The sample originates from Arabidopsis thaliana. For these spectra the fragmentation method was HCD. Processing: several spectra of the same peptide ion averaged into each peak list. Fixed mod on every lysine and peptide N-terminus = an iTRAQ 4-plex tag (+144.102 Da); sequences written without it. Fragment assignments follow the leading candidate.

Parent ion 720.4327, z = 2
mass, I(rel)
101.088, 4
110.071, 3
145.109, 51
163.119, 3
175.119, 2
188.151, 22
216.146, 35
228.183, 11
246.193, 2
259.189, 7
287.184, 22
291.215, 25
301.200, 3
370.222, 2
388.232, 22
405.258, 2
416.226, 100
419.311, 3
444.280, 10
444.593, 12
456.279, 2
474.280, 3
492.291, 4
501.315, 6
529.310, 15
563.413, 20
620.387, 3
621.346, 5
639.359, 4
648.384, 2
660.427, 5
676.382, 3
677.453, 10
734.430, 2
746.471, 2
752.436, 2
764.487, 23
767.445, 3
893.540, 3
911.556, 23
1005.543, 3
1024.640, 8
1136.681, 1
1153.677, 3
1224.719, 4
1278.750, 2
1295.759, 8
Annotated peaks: 145.11 [tag ion] | 188.15 [a1] | 216.15 [b1] | 259.19 [a2] | 287.18 [b2] | 291.22 [y1] | 388.23 [a3] | 416.23 [b3] | 456.28 [y5++] | 474.28 [internal SNK] | 501.32 [a4] | 529.31 [b4] | 563.41 [y2] | 621.35 [internal FSNK] | 648.38 [a5] | 660.43 [y3-NH3] | 676.38 [b5] | 677.45 [y3] | 746.47 [y4-H2O] | 764.49 [y4] | 893.54 [y5-H2O] | 911.56 [y5] | 1024.64 [y6] | 1153.68 [y7] | 1224.72 [y8]
First choice: AAEIFSNKK, 99%
Modified residues: only the fixed ones
Chemical formula: C57[13C]9H110N15[15N]3O17
Protein match: Glutamine synthetase, chloroplastic/mitochondrial (GLN2, Q43127)
Protein positions: 168-176
Taxon: Arabidopsis thaliana
Order not fixed by the main ion series: none